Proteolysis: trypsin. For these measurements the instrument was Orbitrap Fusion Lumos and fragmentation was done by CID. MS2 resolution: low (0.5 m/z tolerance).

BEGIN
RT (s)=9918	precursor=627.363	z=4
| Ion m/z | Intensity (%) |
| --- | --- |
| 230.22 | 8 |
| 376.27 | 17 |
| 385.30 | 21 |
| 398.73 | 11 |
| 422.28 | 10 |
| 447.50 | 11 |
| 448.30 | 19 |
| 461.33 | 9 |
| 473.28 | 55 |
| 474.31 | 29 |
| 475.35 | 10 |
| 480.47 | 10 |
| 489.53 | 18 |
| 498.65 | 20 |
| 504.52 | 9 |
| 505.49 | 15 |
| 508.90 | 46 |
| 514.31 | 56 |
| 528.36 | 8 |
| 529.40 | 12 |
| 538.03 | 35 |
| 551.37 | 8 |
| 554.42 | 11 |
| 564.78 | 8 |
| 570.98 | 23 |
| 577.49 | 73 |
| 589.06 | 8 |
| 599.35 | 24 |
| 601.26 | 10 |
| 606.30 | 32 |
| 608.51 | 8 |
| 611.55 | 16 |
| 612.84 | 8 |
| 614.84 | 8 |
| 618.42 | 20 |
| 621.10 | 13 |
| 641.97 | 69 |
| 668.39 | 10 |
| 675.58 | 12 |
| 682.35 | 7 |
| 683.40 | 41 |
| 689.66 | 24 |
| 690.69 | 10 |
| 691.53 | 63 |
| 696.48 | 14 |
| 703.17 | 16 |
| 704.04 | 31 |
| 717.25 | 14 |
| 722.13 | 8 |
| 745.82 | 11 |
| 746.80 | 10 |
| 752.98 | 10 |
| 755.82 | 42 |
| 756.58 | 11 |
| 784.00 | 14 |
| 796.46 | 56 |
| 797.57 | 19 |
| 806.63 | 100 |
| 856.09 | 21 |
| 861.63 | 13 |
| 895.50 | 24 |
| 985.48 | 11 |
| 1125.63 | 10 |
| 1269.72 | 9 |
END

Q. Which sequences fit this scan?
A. [+229.1629]-IGPEGLVTEVEHGGILGSRK[+229.1629] 0.99

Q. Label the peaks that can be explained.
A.
  376.27 y1
  480.47 y7^2+
  508.90 y8^2+
  577.49 y9^2+
  641.97 y10^2+
  691.53 y11^2+
  755.82 y12^2+
  504.52 y12^3+
  806.63 y13^2+
  538.03 y13^3+
  856.09 y14^2+
  703.17 y18^3+
  683.40 b5
  796.46 b6
  895.50 b7
  1125.63 b9
  612.84 b10^2+
  745.82 b12^2+
  514.31 y2-H2O
  682.35 y11-H2O^2+
  668.39 b11-H2O^2+
  797.57 b6 isotope

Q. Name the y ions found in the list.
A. y1, y7, y8, y9, y10, y11, y12, y13, y14 and y18.

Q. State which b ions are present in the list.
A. b5, b6, b7, b9, b10 and b12.

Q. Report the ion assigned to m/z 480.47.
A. The peak at m/z 480.47 is the ion y7^2+, which here means the last 7 residues (GILGSRK), charge 2+.